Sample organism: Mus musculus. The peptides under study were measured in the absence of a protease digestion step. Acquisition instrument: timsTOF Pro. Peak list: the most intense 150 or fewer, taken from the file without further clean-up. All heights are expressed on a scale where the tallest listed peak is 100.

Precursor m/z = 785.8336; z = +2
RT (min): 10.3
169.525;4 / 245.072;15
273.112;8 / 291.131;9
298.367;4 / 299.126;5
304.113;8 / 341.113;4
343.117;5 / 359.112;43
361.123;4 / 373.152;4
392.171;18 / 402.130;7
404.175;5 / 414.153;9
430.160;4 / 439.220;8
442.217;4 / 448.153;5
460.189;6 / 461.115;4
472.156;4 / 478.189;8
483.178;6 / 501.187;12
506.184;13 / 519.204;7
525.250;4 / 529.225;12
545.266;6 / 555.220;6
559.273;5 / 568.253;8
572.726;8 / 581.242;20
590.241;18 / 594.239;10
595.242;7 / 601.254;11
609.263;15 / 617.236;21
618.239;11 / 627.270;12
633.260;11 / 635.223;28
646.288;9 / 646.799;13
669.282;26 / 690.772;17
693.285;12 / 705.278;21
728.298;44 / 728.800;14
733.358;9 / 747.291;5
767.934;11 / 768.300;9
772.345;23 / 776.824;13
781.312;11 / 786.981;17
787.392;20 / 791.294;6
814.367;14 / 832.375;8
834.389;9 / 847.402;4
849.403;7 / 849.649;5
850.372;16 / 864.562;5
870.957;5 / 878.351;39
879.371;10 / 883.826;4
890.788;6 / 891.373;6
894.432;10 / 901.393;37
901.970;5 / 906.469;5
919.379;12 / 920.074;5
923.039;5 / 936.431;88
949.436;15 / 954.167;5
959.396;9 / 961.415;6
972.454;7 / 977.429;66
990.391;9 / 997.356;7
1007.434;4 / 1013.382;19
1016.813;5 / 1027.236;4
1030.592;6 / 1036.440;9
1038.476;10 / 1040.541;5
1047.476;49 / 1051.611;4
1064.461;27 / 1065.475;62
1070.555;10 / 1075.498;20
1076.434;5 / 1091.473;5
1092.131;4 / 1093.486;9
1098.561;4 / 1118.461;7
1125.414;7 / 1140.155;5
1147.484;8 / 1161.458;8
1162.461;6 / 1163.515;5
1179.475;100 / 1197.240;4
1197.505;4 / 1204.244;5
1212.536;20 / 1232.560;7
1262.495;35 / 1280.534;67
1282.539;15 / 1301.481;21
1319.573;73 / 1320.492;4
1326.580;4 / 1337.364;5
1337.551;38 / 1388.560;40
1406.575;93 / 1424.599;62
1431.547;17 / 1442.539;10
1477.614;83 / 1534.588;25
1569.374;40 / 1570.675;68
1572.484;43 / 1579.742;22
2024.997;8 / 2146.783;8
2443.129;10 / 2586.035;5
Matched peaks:
m/z 291.131: y4
m/z 392.171: y5 +T
m/z 594.239: y7 +SD
m/z 849.403: y9 +RV
m/z 936.431: y10 +S
m/z 1065.475: y11 +E
m/z 1212.536: y12 +F
m/z 1326.580: y13 +N
m/z 245.072: b2 +DE
m/z 359.112: b3 +N
m/z 506.184: b4 +F
m/z 635.223: b5 +E
m/z 878.351: b7 +SR
m/z 977.429: b8 +V
m/z 1064.461: b9 +S
m/z 1179.475: b10 +D
m/z 590.241: b10^2
m/z 1280.534: b11 +T
m/z 1337.551: b12 +G
m/z 669.282: b12^2
m/z 1424.599: b13 +S
m/z 273.112: y4-H2O
m/z 832.375: y9-NH3
m/z 1047.476: y11-H2O
m/z 341.113: b3-H2O
m/z 959.396: b8-H2O
m/z 1161.458: b10-H2O
m/z 581.242: b10-H2O^2
m/z 1262.495: b11-H2O
m/z 1319.573: b12-H2O
m/z 1406.575: b13-H2O
m/z 1477.614: b14-H2O
m/z 478.189: a4
m/z 949.436: a8
m/z 776.824: prec-H2O^2
m/z 304.113: int(SDT)
m/z 595.242: y7+i
m/z 1162.461: b10-H2O+i
Top hit: DENFESRVSDTGSAG
How sure: confident, 99%
PTMs: none
Molecular formula: C62H95N19O29
Monoisotopic mass: 1569.6543 Da
Error: -1.1 ppm
Backbone bonds with an ion: 12 of 14
Protein match: Protein disulfide-isomerase A3 (Pdia3, P27773)
Organism: Mus musculus